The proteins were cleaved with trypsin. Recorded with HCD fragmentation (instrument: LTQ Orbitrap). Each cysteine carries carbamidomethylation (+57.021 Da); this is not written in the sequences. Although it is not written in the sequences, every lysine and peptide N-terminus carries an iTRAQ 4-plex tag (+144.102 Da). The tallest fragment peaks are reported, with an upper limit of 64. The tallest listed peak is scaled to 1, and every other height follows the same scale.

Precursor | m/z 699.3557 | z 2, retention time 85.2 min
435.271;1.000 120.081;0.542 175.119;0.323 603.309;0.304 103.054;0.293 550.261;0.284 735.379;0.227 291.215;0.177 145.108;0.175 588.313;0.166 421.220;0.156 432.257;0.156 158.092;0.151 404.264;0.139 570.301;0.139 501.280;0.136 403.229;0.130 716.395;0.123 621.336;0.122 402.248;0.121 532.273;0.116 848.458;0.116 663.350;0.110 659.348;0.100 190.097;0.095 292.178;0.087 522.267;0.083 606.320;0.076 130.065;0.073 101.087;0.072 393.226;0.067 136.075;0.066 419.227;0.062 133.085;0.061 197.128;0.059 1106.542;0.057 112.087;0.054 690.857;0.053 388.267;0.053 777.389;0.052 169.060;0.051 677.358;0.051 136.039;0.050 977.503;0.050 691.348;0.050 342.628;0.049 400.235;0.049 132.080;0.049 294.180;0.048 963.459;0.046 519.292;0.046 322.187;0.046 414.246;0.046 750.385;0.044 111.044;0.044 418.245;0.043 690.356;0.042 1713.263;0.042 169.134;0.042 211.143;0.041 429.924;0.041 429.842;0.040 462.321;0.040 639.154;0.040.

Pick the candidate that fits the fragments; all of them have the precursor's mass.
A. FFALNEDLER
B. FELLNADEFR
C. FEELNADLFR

C fits best. Series b and y, matched ions: 4 for A, 6 for B and 14 for C.

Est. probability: 99%
Labelled peaks: 112.09 (R-NH3 immonium); 120.08 (F immonium); 145.11 (intact tag); 158.09 (y1-NH3+); 175.12 (y1+); 292.18 (b1+); 322.19 (y2+); 393.23 (a2+); 418.25 (y3-NH3+); 421.22 (b2+); 435.27 (y3+); 522.27 (a3+); 550.26 (b3+); 621.34 (y5+); 663.35 (b4+); 690.36 (parent-H2O++); 690.86 (parent-NH3++); 735.38 (y6+); 777.39 (b5+); 848.46 (y7+); 963.46 (b7+); 977.50 (y8+); 1106.54 (y9+)